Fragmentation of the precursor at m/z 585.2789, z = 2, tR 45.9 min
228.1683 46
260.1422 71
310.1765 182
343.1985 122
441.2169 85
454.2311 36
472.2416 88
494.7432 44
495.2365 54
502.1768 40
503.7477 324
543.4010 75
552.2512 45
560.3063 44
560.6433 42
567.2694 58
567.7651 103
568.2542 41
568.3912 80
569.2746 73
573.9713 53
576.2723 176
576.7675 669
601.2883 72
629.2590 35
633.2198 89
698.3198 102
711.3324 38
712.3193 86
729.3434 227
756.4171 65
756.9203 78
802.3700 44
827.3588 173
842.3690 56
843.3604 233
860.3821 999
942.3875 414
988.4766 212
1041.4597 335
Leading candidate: KVDEEQMKY, 99%
Mods: none; Calculated mass: 1168.5434 Da; Matched intensity: 80%; Bonds covered: 8 of 8; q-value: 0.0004; Organism: Homo sapiens; Observed mass: 1168.543 Da; Residues whose order the peaks leave open: none
Interpreted peaks:
228.1683 46 b2
260.1422 71 internal MK
310.1765 182 y2
343.1985 122 b3
441.2169 85 y3
454.2311 36 b4-H2O
472.2416 88 b4
494.7432 44 b8(2+)
495.2365 54 n/a
502.1768 40 internal DEEQ
503.7477 324 n/a
543.4010 75 n/a
552.2512 45 y4-NH3
560.3063 44 n/a
560.6433 42 n/a
567.2694 58 n/a
567.7651 103 n/a
568.2542 41 n/a
568.3912 80 n/a
569.2746 73 y4
573.9713 53 n/a
576.2723 176 precursor-H2O(2+)
576.7675 669 precursor-NH3(2+)
601.2883 72 b5
629.2590 35 n/a
633.2198 89 n/a
698.3198 102 y5
711.3324 38 b6-H2O
712.3193 86 b6-NH3
729.3434 227 b6
756.4171 65 n/a
756.9203 78 n/a
802.3700 44 n/a
827.3588 173 y6
842.3690 56 b7-H2O
843.3604 233 b7-NH3
860.3821 999 b7
942.3875 414 y7
988.4766 212 b8
1041.4597 335 y8

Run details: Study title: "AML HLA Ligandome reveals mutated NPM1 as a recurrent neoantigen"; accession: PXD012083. The biological material was derived from Homo sapiens. Sample details: material: peripheral blood mononuclear cells; clinical group: acute myeloid leukemia; extract: HLA-bound peptides (immunoprecipitation). The workflow contained no protease digestion step. Tandem mass spectra were obtained by CID.